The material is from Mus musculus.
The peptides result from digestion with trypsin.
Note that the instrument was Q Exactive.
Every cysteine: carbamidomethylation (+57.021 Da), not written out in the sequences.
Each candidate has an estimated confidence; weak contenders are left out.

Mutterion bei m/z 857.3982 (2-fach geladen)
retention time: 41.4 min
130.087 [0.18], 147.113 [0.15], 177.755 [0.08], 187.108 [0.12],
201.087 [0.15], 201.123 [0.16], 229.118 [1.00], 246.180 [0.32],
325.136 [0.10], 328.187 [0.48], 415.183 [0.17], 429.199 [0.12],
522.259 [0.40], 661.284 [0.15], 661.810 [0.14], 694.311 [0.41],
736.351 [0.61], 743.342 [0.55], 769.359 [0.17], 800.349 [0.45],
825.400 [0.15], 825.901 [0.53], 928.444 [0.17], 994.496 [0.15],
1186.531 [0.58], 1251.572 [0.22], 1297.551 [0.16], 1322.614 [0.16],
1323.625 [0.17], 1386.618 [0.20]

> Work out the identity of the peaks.
130.087 y1-17
147.113 y1
201.087 internal AE
201.123 a2
229.118 b2
246.180 y2
328.187 b3
415.183 internal DVAE
429.199 internal VAEE
522.259 y4
661.284 b11-18^2+
736.351 y6-64
743.342 y12^2+
800.349 y6
825.400 precursor-64^2+
928.444 y7
1186.531 y9
1251.572 y10-64
1297.551 y10-18
1322.614 y11-64
1323.625 y11-64 isotope
1386.618 y11

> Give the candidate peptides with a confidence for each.
IDVAEEEKYDM(ox)EVK
Confidence in the match: 0.99
Other possibilities: -

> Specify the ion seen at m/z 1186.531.
Identity of m/z 1186.531: y9 - the last 9 residues (EEKYDMEVK), charge 1+.

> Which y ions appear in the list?
y1, y2, y4, y6, y7, y9, y11 and y12.